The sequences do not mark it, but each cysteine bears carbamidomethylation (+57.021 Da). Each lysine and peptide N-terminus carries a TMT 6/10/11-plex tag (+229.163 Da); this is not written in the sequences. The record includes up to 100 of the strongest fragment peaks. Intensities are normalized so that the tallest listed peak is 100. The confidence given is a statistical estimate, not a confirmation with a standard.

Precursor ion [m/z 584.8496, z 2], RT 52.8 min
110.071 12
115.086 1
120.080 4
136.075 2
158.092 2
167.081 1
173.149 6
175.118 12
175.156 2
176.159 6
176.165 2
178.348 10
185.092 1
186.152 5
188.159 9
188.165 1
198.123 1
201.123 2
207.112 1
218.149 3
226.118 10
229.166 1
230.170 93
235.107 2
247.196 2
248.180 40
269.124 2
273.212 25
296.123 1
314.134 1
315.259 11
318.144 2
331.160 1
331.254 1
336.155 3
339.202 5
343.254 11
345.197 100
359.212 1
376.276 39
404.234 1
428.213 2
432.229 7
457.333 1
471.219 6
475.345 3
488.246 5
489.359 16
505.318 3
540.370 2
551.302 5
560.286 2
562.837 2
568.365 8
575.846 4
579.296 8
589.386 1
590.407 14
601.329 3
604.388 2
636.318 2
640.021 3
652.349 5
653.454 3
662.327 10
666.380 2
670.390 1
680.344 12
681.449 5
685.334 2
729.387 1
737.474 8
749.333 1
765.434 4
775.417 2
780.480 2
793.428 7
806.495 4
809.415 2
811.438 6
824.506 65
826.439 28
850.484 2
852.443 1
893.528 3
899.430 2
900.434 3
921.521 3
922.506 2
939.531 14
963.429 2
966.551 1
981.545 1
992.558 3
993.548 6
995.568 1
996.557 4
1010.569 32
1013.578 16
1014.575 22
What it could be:
#1 LPQLPSER: fairly high, 90%
PTMs: only the fixed ones
Mass error: +2.7 ppm
Intensity explained: 24%
Cleavages seen: 5 of 7
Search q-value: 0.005
Source protein: Centrosomal protein of 170 kDa protein B (CEP170B, Q9Y4F5)
Location: 701-708
Protein's organism: Homo sapiens
Annotated peaks:
| m/z | ion |
|---|---|
| 158.092 | y1-NH3 |
| 175.118 | y1 |
| 230.170 | intact tag |
| 315.259 | a1 |
| 343.254 | b1 |
| 471.219 | y4-NH3 |
| 488.246 | y4 |
| 540.370 | a3 |
| 568.365 | b3 |
| 575.846 | precursor-H2O++ |
| 601.329 | y5 |
| 653.454 | a4 |
| 681.449 | b4 |
| 729.387 | y6 |
| 809.415 | y7-NH3 |
| 826.439 | y7 |

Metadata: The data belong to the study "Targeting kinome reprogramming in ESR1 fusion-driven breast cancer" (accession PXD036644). Species listed for the study: Homo sapiens and Mus musculus. Sample conditions: material: patient-derived xenograft tumor; clinical group: ER-positive breast cancer; fraction: 05. Proteolytic enzyme: trypsin. Fragmentation was carried out by HCD, with LTQ Orbitrap as the instrument.